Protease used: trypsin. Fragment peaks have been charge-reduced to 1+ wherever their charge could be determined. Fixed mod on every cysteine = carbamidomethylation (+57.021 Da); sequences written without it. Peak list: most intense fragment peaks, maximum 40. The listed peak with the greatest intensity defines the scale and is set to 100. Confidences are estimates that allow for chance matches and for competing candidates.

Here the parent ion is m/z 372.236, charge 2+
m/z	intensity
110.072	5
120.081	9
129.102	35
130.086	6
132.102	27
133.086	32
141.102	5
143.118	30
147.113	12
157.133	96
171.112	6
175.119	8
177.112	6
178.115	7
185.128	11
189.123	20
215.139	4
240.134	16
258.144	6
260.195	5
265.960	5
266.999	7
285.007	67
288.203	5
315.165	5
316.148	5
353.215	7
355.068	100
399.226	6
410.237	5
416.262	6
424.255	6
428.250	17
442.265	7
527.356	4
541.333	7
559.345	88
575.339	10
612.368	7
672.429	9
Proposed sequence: AIKELGL, probability 0.99
Modifications: none
Formula: C34H62N8O10
Monoisotopic mass: 742.4589 Da
Matched intensity: 42%
Bonds covered: 5 of 6
Precursor neutral mass: 742.457 Da
Order not fixed by the main ion series: K3-E4
Labelled peaks: y1 = 132.10; a2 = 157.13; y2-H2O = 171.11; b2 = 185.13; y2 = 189.12; b4-H2O = 424.26; int. KELG = 428.25; b4 = 442.27; y5-H2O = 541.33; y5 = 559.35; b6 = 612.37; y6 = 672.43